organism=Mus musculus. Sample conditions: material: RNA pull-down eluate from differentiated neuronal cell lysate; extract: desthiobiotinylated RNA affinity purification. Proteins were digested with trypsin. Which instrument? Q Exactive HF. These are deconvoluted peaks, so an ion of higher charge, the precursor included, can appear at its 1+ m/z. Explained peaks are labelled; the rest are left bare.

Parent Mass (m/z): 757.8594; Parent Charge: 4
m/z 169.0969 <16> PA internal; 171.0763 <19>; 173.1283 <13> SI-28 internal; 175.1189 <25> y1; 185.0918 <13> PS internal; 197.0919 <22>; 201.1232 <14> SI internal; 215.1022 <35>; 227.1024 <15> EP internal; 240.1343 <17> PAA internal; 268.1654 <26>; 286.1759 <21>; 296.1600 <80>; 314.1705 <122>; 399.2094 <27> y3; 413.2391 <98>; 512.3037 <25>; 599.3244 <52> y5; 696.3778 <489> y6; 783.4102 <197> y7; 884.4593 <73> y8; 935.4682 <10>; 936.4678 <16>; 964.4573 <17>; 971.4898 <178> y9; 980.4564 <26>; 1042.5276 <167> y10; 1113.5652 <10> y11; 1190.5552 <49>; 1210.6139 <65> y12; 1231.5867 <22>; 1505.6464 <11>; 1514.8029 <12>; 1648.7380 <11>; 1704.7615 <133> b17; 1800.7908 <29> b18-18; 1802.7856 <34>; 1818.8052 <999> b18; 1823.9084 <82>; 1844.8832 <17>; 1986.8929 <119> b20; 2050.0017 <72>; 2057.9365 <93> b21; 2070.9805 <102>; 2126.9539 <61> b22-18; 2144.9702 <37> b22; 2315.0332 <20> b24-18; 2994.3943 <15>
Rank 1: AT[+79.9663]VVVEATEPEPSGSIGNPAASTSPSLSHR [doubtful, 25%]; or ATVVVEATEPEPSGS[+79.9663]IGNPAASTSPSLSHR [doubtful, 20%]; or ATVVVEATEPEPS[+79.9663]GSIGNPAASTSPSLSHR [doubtful, 15%]; or ATVVVEAT[+79.9663]EPEPSGSIGNPAASTSPSLSHR [doubtful, 15%]; or none of these [doubtful, 25%]
Measured neutral mass: 3027.408 Da